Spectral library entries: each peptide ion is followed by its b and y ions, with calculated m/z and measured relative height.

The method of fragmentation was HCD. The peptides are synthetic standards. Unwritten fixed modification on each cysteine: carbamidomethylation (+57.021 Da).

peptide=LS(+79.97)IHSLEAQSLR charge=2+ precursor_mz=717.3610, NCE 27
175.119 -- 8 <y1>
288.203 -- 3 <y2>
375.235 -- 11 <y3>
503.294 -- 10 <y4>
520.778 -- 100 <y9 2+>
531.233 -- 3 <b4>
574.331 -- 27 <y5>
577.320 -- 20 <y10 2+>
660.819 -- 6 <y11 2+>
703.373 -- 41 <y6>
816.457 -- 27 <y7>
903.489 -- 75 <y8>
1040.548 -- 20 <y9>
1153.632 -- 1 <y10>

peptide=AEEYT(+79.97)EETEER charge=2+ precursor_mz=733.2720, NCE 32
175.119 -- 18 <y1>
201.087 -- 100 <b2>
304.162 -- 26 <y2>
330.130 -- 48 <b3>
433.204 -- 17 <y3>
487.179 -- 13 <y7 2+>
534.252 -- 46 <y4>
663.294 -- 54 <y5>
792.337 -- 43 <y6>
973.351 -- 12 <y7>
1136.414 -- 10 <y8>
1265.457 -- 5 <y9>

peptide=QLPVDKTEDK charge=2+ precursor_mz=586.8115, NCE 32
147.113 -- 8 <y1>
242.150 -- 20 <b2>
262.140 -- 9 <y2>
339.203 -- 2 <b3>
391.182 -- 1 <y3>
466.240 -- 61 <y8 2+>
492.230 -- 8 <y4>
522.782 -- 3 <y9 2+>
620.325 -- 11 <y5>
735.352 -- 18 <y6>
834.420 -- 8 <y7>
931.473 -- 100 <y8>

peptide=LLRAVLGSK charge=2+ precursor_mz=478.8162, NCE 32
147.113 -- 82 <y1>
227.175 -- 7 <b2>
234.145 -- 50 <y2>
277.195 -- 3 <b5 2+>
291.166 -- 56 <y3>
333.737 -- 2 <b6 2+>
362.247 -- 1 <b7 2+>
365.732 -- 3 <y7 2+>
383.277 -- 14 <b3>
404.250 -- 25 <y4>
405.763 -- 2 <b8 2+>
422.274 -- 10 <y8 2+>
454.314 -- 10 <b4>
503.319 -- 4 <y5>
553.382 -- 49 <b5>
574.356 -- 12 <y6>
666.466 -- 64 <b6>
723.488 -- 100 <b7>
730.457 -- 11 <y7>
810.520 -- 67 <b8>
843.541 -- 7 <y8>

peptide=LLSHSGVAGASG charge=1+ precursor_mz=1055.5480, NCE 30
451.266 -- 35 <b4>
538.298 -- 44 <b5>
595.320 -- 43 <b6>
605.289 -- 10 <y8>
694.388 -- 100 <b7>
742.348 -- 31 <y9>
765.425 -- 63 <b8>
822.447 -- 36 <b9>
829.380 -- 28 <y10>
893.484 -- 56 <b10>
980.516 -- 15 <b11>

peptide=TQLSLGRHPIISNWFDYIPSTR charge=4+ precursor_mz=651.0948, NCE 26
175.119 -- 2 <y1>
230.114 -- 2 <b2>
230.629 -- 15 <y4 2+>
287.171 -- 2 <y5 2+>
363.199 -- 3 <y3>
460.251 -- 100 <y4>
535.295 -- 1 <b14 3+>
552.320 -- 2 <b10 2+>
573.336 -- 12 <y5>
584.318 -- 2 <b15 3+>
608.862 -- 5 <b11 2+>
622.660 -- 8 <b16 3+>
652.378 -- 2 <b12 2+>
677.015 -- 2 <b17 3+>
709.399 -- 26 <b13 2+>
736.399 -- 11 <y6>
802.439 -- 44 <b14 2+>
851.426 -- 27 <y7>
875.973 -- 9 <b15 2+>
893.495 -- 3 <b8>
933.487 -- 71 <b16 2+>
998.494 -- 3 <y8>
1001.518 -- 3 <y16 2+>
1015.018 -- 39 <b17 2+>
1071.560 -- 4 <b18 2+>
1103.632 -- 1 <b10>
1216.716 -- 2 <b11>

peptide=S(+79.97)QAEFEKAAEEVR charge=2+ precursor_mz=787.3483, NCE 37
175.119 -- 32 <y1>
274.187 -- 64 <y2>
296.064 -- 17 <b2>
367.101 -- 12 <b3>
401.725 -- 8 <y7 2+>
403.230 -- 18 <y3>
466.246 -- 2 <y8 2+>
496.144 -- 1 <b4>
532.273 -- 14 <y4>
539.780 -- 9 <y9 2+>
603.310 -- 49 <y5>
604.301 -- 16 <y10 2+>
639.820 -- 9 <y11 2+>
674.347 -- 100 <y6>
802.442 -- 73 <y7>
931.484 -- 58 <y8>
1078.553 -- 69 <y9>
1207.595 -- 54 <y10>
1278.632 -- 25 <y11>

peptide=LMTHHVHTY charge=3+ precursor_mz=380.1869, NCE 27
182.081 -- 22 <y1>
245.132 -- 5 <b2>
283.129 -- 46 <y2>
328.661 -- 7 <y5 2+>
397.191 -- 39 <y6 2+>
420.188 -- 27 <y3>
428.716 -- 6 <b7 2+>
447.714 -- 60 <y7 2+>
483.238 -- 1 <b4>
513.235 -- 100 <y8 2+>
519.256 -- 10 <y4>
620.297 -- 4 <b5>
656.315 -- 40 <y5>
719.366 -- 2 <b6>
793.374 -- 15 <y6>
894.422 -- 6 <y7>

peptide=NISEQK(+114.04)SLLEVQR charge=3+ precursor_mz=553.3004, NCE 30
175.119 -- 15 <y1>
228.134 -- 40 <b2>
303.178 -- 20 <y2>
315.166 -- 5 <b3>
322.690 -- 5 <y5 2+>
402.246 -- 45 <y3>
407.706 -- 1 <b6 2+>
444.209 -- 2 <b4>
531.289 -- 91 <y4>
543.817 -- 9 <y8 2+>
572.267 -- 4 <b5>
607.846 -- 17 <y9 2+>
644.373 -- 100 <y5>
672.367 -- 4 <y10 2+>
715.884 -- 57 <y11 2+>
742.391 -- 2 <b12 2+>
757.457 -- 34 <y6>
772.426 -- 3 <y12 2+>
814.405 -- 2 <b6>
844.489 -- 70 <y7>
901.437 -- 5 <b7>
1014.521 -- 4 <b8>
1086.627 -- 13 <y8>
1214.685 -- 3 <y9>

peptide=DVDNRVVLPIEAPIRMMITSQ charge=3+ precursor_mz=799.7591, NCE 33
147.076 -- 100 <y1>
215.103 -- 4 <b2>
234.108 -- 54 <y2>
335.156 -- 13 <y3>
350.175 -- 6 <b6 2+>
399.709 -- 4 <b7 2+>
448.240 -- 4 <y4>
456.251 -- 9 <b8 2+>
504.777 -- 14 <b9 2+>
600.274 -- 6 <b5>
699.342 -- 8 <b6>
798.410 -- 21 <b7>
800.433 -- 12 <y14 2+>
844.478 -- 6 <b15 2+>
909.998 -- 9 <b16 2+>
911.495 -- 64 <b8>
975.519 -- 34 <b17 2+>
1032.061 -- 25 <b18 2+>
1076.559 -- 42 <y9>
1082.584 -- 24 <b19 2+>
1121.631 -- 6 <b10>
1126.100 -- 9 <b20 2+>
1147.596 -- 11 <y10>
1250.674 -- 9 <b11>
1276.639 -- 10 <y11>
1321.711 -- 4 <b12>

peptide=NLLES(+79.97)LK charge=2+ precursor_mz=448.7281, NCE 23
147.113 -- 4 <y1>
228.134 -- 37 <b2>
260.197 -- 3 <y2>
335.165 -- 2 <y5 2+>
341.218 -- 11 <b3>
391.707 -- 7 <y6 2+>
427.195 -- 5 <y3>
556.238 -- 18 <y4>
669.322 -- 100 <y5>
782.406 -- 6 <y6>

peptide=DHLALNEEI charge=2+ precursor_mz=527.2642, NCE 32
132.102 -- 73 <y1>
253.093 -- 46 <b2>
261.145 -- 5 <y2>
366.177 -- 68 <b3>
397.196 -- 6 <b7 2+>
437.214 -- 100 <b4>
550.298 -- 62 <b5>
664.341 -- 56 <b6>
793.384 -- 70 <b7>
922.427 -- 26 <b8>

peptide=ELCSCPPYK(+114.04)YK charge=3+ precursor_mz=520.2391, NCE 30
147.113 -- 12 <y1>
243.134 -- 6 <b2>
276.661 -- 1 <y3 2+>
310.176 -- 13 <y2>
403.165 -- 7 <b3>
406.719 -- 14 <y5 2+>
455.245 -- 100 <y6 2+>
535.260 -- 9 <y7 2+>
552.314 -- 34 <y3>
658.792 -- 5 <y9 2+>
715.377 -- 26 <y4>
747.280 -- 2 <b6>
812.430 -- 69 <y5>
909.483 -- 89 <y6>
1069.514 -- 4 <y7>

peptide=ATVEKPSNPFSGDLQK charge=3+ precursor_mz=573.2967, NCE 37
147.113 -- 15 <y1>
173.092 -- 32 <b2>
272.160 -- 3 <b3>
275.171 -- 18 <y2>
388.255 -- 23 <y3>
401.203 -- 11 <b4>
446.232 -- 17 <y8 2+>
503.282 -- 6 <y4>
529.298 -- 5 <b5>
560.304 -- 24 <y5>
595.296 -- 5 <y11 2+>
608.304 -- 1 <b12 2+>
626.351 -- 3 <b6>
647.336 -- 100 <y6>
659.344 -- 7 <y12 2+>
713.383 -- 4 <b7>
722.359 -- 1 <b14 2+>
723.865 -- 2 <y13 2+>
773.399 -- 2 <y14 2+>
794.404 -- 34 <y7>
827.426 -- 44 <b8>
891.457 -- 49 <y8>
1005.500 -- 4 <y9>
1092.532 -- 4 <y10>
1189.585 -- 21 <y11>